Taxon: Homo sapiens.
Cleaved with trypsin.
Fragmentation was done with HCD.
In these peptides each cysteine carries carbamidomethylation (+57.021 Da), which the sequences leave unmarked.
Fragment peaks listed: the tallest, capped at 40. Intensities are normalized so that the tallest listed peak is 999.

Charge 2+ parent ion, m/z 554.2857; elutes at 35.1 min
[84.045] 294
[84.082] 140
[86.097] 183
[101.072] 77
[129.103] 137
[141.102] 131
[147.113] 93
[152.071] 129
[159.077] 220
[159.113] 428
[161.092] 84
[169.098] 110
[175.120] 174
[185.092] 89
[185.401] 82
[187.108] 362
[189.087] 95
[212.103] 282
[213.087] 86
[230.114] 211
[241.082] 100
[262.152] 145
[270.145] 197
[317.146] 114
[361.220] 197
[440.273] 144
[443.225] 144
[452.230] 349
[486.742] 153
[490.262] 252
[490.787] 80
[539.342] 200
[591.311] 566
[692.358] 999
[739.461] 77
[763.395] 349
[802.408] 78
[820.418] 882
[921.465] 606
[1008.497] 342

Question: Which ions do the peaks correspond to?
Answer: [(175.120, "y1"), (262.152, "y2"), (361.220, "y3"), (490.262, "y4"), (591.311, "y5"), (692.358, "y6"), (763.395, "y7"), (820.418, "y8"), (921.465, "y9"), (1008.497, "y10"), (187.108, "b2"), (802.408, "y8-H2O"), (452.230, "y9-H2O^2+"), (169.098, "b2-H2O"), (270.145, "b3-H2O"), (159.113, "a2"), (159.077, "internal TG"), (161.092, "internal ST-CO"), (189.087, "internal ST"), (212.103, "internal TGA-H2O"), (230.114, "internal TGA"), (317.146, "internal STGA"), (84.045, "Imm-E-H2O")]

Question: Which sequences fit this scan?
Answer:
1) VSTGATTEVSR - confident, 99%